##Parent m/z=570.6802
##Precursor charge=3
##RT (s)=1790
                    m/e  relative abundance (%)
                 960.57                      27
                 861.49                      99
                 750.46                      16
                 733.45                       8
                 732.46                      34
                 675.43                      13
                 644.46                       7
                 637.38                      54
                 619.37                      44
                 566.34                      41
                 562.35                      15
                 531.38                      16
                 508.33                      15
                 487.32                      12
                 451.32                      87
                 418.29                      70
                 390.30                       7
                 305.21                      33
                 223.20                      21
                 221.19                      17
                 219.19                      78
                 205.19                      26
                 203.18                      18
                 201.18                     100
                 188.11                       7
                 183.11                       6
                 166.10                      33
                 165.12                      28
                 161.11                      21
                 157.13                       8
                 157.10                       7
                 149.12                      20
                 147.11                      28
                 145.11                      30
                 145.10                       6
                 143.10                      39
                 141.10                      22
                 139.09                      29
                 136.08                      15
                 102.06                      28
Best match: [iTRAQ8plex]-ISGGLEVLADK[iTRAQ8plex] - secure, 99%
Elemental formula: C62[13C]14H132N18[15N]2O23
Calculated mass: 1709.0185 Da
Precursor error: +0.2 ppm
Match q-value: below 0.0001
Observed mass: 1709.019 Da
Stretches of unproven order: S2-G3
Matched peaks:
* 861.49 = b6
* 451.32 = y1
* 418.29 = b1
* 637.38 = y3
* 619.37 = b4
* 566.34 = y2
* 732.46 = b5
* 305.21 = tag ion
* 102.06 = imm. E
* 960.57 = b7
* 750.46 = y4
* 562.35 = b3
* 487.32 = b2-18
* 733.45 = y4-17
* 390.30 = a1

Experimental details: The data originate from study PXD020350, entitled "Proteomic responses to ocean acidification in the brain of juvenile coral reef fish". Organism: Acanthochromis polyacanthus. The protein sample was treated with trypsin for digestion. Acquired on Q Exactive HF.